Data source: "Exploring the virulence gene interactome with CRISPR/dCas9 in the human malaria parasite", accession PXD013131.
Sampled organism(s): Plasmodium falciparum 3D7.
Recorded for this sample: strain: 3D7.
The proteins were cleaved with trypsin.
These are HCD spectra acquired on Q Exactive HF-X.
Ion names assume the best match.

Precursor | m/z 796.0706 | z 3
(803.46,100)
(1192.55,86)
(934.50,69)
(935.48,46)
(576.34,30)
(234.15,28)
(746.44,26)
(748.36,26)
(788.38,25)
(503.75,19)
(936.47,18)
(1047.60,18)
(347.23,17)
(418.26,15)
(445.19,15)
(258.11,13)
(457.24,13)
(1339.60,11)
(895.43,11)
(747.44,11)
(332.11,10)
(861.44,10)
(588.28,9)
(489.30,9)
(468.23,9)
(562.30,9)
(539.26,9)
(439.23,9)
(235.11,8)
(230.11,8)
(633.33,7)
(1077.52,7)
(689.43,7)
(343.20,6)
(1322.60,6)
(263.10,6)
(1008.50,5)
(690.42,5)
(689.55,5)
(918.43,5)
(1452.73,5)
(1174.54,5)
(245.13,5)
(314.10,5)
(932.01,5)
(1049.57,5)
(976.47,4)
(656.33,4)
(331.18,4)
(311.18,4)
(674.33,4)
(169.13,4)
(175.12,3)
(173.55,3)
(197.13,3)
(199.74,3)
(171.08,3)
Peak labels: y2 = 234.15, y3 = 347.23, y4 = 418.26, y5 = 489.30, y6 = 576.34, y7 = 689.43, y8 = 746.44, y9 = 803.46, y10 = 934.50, y11 = 1047.60, b3 = 332.11, b4 = 445.19, b6 = 674.33, b7 = 788.38, b8^2 = 468.23, b9^2 = 503.75, b10 = 1077.52, b10^2 = 539.26, b11 = 1192.55, b12 = 1339.60, b13 = 1452.73, b3-18 = 314.10, b6-18 = 656.33, b8-17 = 918.43, b11-18 = 1174.54, b12-17 = 1322.60, b19-17^2 = 976.47, SAA internal = 230.11, DF-28 internal = 235.11, LM internal = 245.13, AAD internal = 258.11, DF internal = 263.10, ISAA internal = 343.20
Best match: (ac)-SSDIKTNFAADFLMGGISAAISK
Conf.: very high, 99%
Modifications: acetylation on the N-terminus; Molecular formula: C105H168N26O35S; Calculated mass: 2385.1886 Da; Explained intensity: 73%; Bond coverage: 18 of 22; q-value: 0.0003; Neutral mass: 2385.190 Da; Order taken from the database: S1-D3, K5-T6, S22-K23